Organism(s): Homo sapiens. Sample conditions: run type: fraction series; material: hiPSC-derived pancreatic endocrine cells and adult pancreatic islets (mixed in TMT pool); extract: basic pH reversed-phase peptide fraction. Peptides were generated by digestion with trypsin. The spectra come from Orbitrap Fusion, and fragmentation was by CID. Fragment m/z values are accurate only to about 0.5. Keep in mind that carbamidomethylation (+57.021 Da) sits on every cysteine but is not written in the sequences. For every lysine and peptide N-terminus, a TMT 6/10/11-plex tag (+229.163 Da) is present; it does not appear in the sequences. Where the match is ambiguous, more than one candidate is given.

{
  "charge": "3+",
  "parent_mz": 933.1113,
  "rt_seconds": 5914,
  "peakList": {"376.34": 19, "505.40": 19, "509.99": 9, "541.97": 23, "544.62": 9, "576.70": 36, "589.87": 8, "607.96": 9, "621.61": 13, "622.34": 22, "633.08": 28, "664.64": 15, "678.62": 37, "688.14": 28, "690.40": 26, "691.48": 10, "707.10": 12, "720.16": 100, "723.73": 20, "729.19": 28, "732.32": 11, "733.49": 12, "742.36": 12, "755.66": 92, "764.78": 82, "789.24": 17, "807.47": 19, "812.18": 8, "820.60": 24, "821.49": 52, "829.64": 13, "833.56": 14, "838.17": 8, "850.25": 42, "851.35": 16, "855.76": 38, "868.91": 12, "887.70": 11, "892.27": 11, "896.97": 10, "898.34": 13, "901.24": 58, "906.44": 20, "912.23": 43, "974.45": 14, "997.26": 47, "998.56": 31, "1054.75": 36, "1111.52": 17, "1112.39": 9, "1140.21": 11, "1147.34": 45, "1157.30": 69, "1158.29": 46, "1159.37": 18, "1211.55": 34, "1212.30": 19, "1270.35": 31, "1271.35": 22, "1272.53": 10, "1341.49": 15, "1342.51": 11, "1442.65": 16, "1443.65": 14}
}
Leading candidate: INM(ox)PHEDCITALCFCNAEK
How sure: 0.99
Modifications: oxidation on M3; Elemental formula: C112[13C]8H191N29[15N]2O37S4; Theoretical neutral mass: 2796.3109 Da; Precursor mass error: +0.4 ppm; Intensity explained: 48%; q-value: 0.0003; Taxon: Homo sapiens; Measured neutral mass: 2796.312 Da; Order not fixed by the main ion series: I1-H5, E6-C8
Assigned peaks:
y1: 376.34
y4: 690.40
y5: 850.25
y6: 997.26
y7: 1157.30
y8: 1270.35
y9: 1341.49
y10: 1442.65
b5: 838.17
b8^2+: 621.61
b9^2+: 678.62
b10^2+: 729.19
b11^2+: 764.78
b12^2+: 820.60
b13^2+: 901.24
b14^2+: 974.45
b15^2+: 1054.75
b16^2+: 1111.52
b17^2+: 1147.34
b18^2+: 1211.55
y4 M+1: 691.48
y5 M+1: 851.35
y7 M+1: 1158.29
y8 M+1: 1271.35
y9 M+1: 1342.51
y10 M+1: 1443.65